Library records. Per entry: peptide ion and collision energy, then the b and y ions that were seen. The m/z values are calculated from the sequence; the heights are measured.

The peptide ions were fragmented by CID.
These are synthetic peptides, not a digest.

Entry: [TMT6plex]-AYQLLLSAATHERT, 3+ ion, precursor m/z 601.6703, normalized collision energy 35
203.108 1 y3^2+
271.638 9 y4^2+
276.167 6 y2
301.207 6 b1
322.162 14 y5^2+
357.680 9 y6^2+
393.199 11 y7^2+
405.209 15 y3
436.715 20 y8^2+
464.271 6 b2
493.257 23 y9^2+
542.268 49 y4
549.799 9 y10^2+
592.329 51 b3
606.341 1 y11^2+
643.316 47 y5
670.370 2 y12^2+
699.901 5 b11^2+
705.413 100 b4
714.353 60 y6
751.902 2 y13^2+
764.422 19 b12^2+
785.390 35 y7
818.497 78 b5
842.473 9 b13^2+
872.422 69 y8
931.581 16 b6
985.506 26 y9
1018.613 6 b7
1089.651 2 b8
1098.590 2 y10
1160.688 2 b9
1261.735 1 b10

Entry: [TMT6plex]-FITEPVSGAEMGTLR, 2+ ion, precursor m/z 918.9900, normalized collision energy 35
377.239 28 b1
446.272 2 y4
490.323 26 b2
577.313 18 y5
591.370 18 b3
674.332 1 y13^2+
706.355 2 y6
720.413 62 b4
777.392 2 y7
817.466 7 b5
834.414 8 y8
1003.566 6 b7
1020.514 3 y10
1060.588 2 b8
1117.567 100 y11
1131.625 5 b9
1246.610 15 y12
1260.667 14 b10
1347.657 37 y13
1391.708 3 b11
1448.729 1 b12
1460.741 20 y14
1549.777 2 b13
1662.861 3 b14

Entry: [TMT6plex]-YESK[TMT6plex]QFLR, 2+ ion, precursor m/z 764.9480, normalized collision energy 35
288.203 4 y2
393.234 20 b1
435.271 11 y3
460.798 2 y5^2+
483.787 7 b4^2+
504.314 52 y6^2+
522.276 44 b2
547.816 29 b5^2+
563.330 9 y4
568.835 9 y7^2+
609.308 9 b3
621.350 68 b6^2+
677.892 100 b7^2+
920.588 11 y5
966.566 12 b4
1007.620 57 y6
1094.625 12 b5
1136.662 32 y7
1241.693 17 b6
1354.777 58 b7

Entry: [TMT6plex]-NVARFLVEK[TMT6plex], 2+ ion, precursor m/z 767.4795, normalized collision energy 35
335.714 2 b4^2+
344.213 18 b1
359.239 2 y4^2+
376.276 100 y1
409.248 2 b5^2+
443.282 15 b2
465.790 4 b6^2+
505.318 47 y2
510.824 3 y6^2+
514.319 13 b3
515.324 13 b7^2+
546.342 12 y7^2+
579.845 45 b8^2+
595.877 8 y8^2+
604.387 26 y3
670.420 27 b4
717.471 40 y4
817.488 9 b5
864.539 47 y5
930.572 15 b6
1020.640 6 y6
1029.641 34 b7
1091.677 16 y7
1158.683 87 b8
1190.746 8 y8

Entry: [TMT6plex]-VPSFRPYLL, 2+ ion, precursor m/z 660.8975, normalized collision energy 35
329.239 44 b1
408.750 14 b5^2+
505.302 4 y4
513.323 3 b3
538.808 5 b7^2+
595.350 9 b8^2+
808.472 1 y6
816.493 5 b5
895.504 2 y7
992.556 100 y8

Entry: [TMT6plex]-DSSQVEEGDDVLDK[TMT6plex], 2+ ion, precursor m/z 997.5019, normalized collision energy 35
345.197 16 b1
376.276 81 y1
432.229 8 b2
491.303 21 y2
519.261 9 b3
604.387 19 y3
647.320 43 b4
703.455 71 y4
746.388 37 b5
818.482 72 y5
875.431 54 b6
933.509 9 y6
990.531 15 y7
1004.473 24 b7
1061.495 7 b8
1119.573 31 y8
1176.522 70 b9
1248.616 32 y9
1291.549 72 b10
1347.684 23 y10
1390.617 17 b11
1475.743 5 y11
1503.701 16 b12
1562.775 7 y12
1618.728 100 b13
1649.807 27 y13